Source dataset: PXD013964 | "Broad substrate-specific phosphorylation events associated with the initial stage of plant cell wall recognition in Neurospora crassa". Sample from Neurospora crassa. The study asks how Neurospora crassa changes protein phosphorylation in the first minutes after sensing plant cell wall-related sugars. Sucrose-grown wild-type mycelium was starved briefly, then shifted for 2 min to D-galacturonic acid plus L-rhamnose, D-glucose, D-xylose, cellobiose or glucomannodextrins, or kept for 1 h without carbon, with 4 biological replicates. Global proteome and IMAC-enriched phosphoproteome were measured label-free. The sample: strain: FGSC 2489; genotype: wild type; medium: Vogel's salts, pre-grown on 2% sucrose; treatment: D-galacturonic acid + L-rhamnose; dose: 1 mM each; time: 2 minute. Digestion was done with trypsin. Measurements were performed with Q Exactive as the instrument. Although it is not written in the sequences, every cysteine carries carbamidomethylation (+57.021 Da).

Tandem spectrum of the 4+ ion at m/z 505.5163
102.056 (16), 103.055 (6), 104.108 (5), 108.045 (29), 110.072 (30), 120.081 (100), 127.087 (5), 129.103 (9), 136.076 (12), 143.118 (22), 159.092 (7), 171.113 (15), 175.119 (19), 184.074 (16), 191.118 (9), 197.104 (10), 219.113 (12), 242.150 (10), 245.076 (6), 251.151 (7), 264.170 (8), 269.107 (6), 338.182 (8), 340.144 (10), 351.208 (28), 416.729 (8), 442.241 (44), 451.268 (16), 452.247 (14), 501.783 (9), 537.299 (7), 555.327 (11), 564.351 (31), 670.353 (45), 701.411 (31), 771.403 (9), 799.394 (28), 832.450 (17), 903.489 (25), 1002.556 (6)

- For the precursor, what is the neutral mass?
  The value is 2018.036 Da, the product of (m/z − 1.00728) and 4.

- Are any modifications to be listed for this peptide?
  The answer is no.

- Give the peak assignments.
  y1 175.119
y2 338.182
y3 451.268
y4 564.351
y5 701.411
y5 2+ 351.208
y6 832.450
y6 2+ 416.729
y7 903.489
y7 2+ 452.247
y8 1002.556
y8 2+ 501.783
y9 2+ 537.299
b4 442.241
b5 555.327
b6 670.353
b7 799.394
b2-NH3 197.104
a7 771.403
AV-CO internal 143.118
AV internal 171.113
FA-CO internal 191.118
FA internal 219.113
AVA internal 242.150
DE internal 245.076
HL internal 251.151
MH internal 269.107
AMH internal 340.144
imm(E) 102.056
imm(H) 110.072
imm(F) 120.081
imm(Y) 136.076

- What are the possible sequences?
  GRLDLDEFAVAMHLIYR
Match probability: 0.99
Close rivals: none found

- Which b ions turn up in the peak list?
  b4, b5, b6 and b7.

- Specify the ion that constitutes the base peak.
  That peak, m/z 120.081, is imm(F): the immonium ion of phenylalanine.

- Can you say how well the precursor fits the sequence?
  Calculation gives m/z 505.5175, hence an error of -2.3 ppm.